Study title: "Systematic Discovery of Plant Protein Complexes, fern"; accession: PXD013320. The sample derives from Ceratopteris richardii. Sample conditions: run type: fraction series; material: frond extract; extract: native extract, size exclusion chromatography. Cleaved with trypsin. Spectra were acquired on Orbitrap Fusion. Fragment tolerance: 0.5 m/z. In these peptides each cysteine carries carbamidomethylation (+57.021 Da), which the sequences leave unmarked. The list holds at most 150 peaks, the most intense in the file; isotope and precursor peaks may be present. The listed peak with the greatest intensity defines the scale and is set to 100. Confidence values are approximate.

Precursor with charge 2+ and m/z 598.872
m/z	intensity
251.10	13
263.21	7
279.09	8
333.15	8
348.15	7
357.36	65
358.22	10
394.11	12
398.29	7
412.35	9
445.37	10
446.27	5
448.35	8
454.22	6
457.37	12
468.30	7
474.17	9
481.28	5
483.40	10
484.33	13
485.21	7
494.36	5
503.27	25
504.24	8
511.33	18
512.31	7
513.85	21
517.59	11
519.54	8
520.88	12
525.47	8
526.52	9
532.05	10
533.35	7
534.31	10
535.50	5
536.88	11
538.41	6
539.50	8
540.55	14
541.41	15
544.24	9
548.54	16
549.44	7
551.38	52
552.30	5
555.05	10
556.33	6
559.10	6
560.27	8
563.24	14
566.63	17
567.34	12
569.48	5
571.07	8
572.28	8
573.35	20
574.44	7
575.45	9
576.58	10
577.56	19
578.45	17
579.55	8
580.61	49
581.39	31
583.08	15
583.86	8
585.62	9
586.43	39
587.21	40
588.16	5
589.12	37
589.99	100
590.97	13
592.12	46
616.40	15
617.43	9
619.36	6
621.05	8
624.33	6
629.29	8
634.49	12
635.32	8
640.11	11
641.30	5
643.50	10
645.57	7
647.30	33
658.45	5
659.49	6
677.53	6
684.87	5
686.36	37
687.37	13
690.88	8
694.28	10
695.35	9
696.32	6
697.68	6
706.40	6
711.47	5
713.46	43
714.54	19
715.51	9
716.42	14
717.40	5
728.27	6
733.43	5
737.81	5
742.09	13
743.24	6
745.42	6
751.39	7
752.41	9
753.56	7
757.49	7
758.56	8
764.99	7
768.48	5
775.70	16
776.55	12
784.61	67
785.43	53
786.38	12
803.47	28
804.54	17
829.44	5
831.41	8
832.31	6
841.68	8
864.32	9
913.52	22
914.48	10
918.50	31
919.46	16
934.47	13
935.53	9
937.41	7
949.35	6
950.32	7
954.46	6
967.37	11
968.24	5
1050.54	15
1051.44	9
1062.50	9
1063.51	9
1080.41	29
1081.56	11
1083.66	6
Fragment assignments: 412.35 [b4], 445.37 [y4], 457.37 [y8^2+], 494.36 [b5-NH3], 511.33 [b5], 512.31 [b5 isotope], 513.85 [y9^2+], 556.33 [y5-NH3], 573.35 [y5], 574.44 [y5 isotope], 589.99 [prec-H2O^2+], 624.33 [b6], 686.36 [y6], 687.37 [y6 isotope], 752.41 [b7], 768.48 [y7-NH3], 785.43 [y7], 786.38 [y7 isotope], 913.52 [y8], 914.48 [y8 isotope], 1050.54 [b10], 1051.44 [b10 isotope], 1083.66 [y10]
Possible identities:
- IGIQVIQNALK, very strong, 99%
PTMs: none; Formula: C54H97N15O15; Share of listed intensity explained: 20%; Cleavages seen: 8 of 10; Protein: Uncharacterized protein (KP509_25G075100, A0A8T2RSJ1); Protein positions: 467-477; Protein's organism: Ceratopteris richardii; Measured neutral mass: 1195.729 Da